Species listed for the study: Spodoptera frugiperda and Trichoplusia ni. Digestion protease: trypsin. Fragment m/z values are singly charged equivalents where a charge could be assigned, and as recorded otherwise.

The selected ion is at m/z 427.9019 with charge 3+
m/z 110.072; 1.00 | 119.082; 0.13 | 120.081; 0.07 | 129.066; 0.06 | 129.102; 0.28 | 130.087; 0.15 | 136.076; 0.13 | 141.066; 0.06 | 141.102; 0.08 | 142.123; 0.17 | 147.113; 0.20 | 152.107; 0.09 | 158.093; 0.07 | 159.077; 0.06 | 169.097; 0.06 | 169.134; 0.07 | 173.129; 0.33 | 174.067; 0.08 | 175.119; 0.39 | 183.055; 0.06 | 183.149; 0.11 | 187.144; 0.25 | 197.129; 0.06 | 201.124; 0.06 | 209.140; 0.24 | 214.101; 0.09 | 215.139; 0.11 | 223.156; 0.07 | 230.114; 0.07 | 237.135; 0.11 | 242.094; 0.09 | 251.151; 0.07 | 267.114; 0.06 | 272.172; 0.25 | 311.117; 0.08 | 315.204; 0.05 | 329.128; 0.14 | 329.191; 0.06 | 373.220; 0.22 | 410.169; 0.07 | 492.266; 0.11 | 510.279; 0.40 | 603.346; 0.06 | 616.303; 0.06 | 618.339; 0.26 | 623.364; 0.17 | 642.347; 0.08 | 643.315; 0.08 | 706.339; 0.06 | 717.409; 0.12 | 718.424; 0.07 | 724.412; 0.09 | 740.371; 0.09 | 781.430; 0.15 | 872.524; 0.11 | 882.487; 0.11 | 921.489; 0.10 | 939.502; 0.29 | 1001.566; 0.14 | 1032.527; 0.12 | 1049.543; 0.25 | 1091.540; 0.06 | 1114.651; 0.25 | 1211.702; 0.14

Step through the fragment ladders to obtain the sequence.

With m/z 427.9019 and charge 3+, the precursor has a neutral mass of 1280.684 Da.

The y ladder begins at 19.018 (water plus a proton) and is read from the C-terminus:
y1 175.119: +156.101 = R
y2 272.172: +97.053 = P
y3 373.220: +101.048 = T
y4 510.279: +137.059 = H
y5 623.364: +113.085 = L/I
y6 724.412: +101.048 = T
y7 781.430: +57.018 = G
y8 882.487: +101.057 = T
y9 939.502: +57.015 = G
Taking the last y ion from MH+ leaves 342.19 = a gap (could be R + W, in either order)

From these steps alone: [342.19]GTGTLHTPR. L = Leu or Ile.

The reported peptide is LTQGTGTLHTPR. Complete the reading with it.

- LTQ: calculated 342.190, observed 342.19
The whole peptide comes to 1280.684 Da, against 1280.684 measured.

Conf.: very high, 99%
Annotated peaks: {"110.072": "H immonium", "141.066": "int. GT-H2O", "158.093": "y1-NH3", "159.077": "int. GT", "175.119": "y1", "187.144": "a2", "197.129": "b2-H2O", "215.139": "b2", "223.156": "int. LH-CO", "230.114": "int. TQ", "251.151": "int. LH", "272.172": "y2", "315.204": "a3", "373.220": "y3", "492.266": "y4-H2O", "510.279": "y4", "623.364": "y5", "724.412": "y6", "781.430": "y7", "882.487": "y8", "921.489": "y9-H2O", "939.502": "y9", "1049.543": "y10-H2O"}